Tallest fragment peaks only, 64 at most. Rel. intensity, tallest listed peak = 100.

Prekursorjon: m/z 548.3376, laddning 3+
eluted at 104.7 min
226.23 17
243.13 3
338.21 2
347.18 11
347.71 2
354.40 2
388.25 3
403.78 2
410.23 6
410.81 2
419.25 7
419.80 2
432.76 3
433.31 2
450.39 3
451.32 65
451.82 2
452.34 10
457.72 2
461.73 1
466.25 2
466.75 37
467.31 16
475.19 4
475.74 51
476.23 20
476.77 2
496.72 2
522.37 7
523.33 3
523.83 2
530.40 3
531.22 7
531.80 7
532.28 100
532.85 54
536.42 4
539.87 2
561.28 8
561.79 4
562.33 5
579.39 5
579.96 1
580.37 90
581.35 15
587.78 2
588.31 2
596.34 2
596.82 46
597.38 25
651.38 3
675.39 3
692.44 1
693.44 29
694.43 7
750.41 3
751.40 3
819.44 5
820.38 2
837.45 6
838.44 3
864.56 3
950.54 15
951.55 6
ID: [TMTpro]-LYQQIIEK[TMTpro] - 0.70; alternatively [TMTpro]-LAFNSLLEK[TMTpro] - 0.30
Identified fragments (best match):
451.32: y1
226.23: y1(2+)
580.37: y2
693.44: y3
347.18: y3(2+)
531.80: y6(2+)
837.45: b4
419.25: b4(2+)
950.54: b5
475.74: b5(2+)
596.82: b7(2+)
433.31: y1-H2O
675.39: y3-H2O
819.44: b4-H2O
410.23: b4-H2O(2+)
466.75: b5-H2O(2+)
694.43: y3 M+1
820.38: b4-H2O M+1
838.44: b4 M+1
951.55: b5 M+1

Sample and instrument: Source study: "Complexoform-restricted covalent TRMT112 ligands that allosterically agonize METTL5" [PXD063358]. Species of origin: Homo sapiens. Sample conditions: strain: Ramos; material: cells; extract: streptavidin enrichment of probe-labelled proteins (protein-directed ABPP); method: TMT multiplex, MS3, Orbitrap; multiplexed conditions: DMSO or competitors FWG-1A, FWG-1B, FWG-2A, FWG-2B (50 µM, 3 h) followed by alkyne probes FWG-3A, FWG-3B, FWG-4A, FWG-4B (10 µM, 1 h); fraction: 10. Peptides were generated by digestion with trypsin. Note that fragmentation was by CID. Low-resolution MS/MS; allow 0.5 m/z on fragment masses.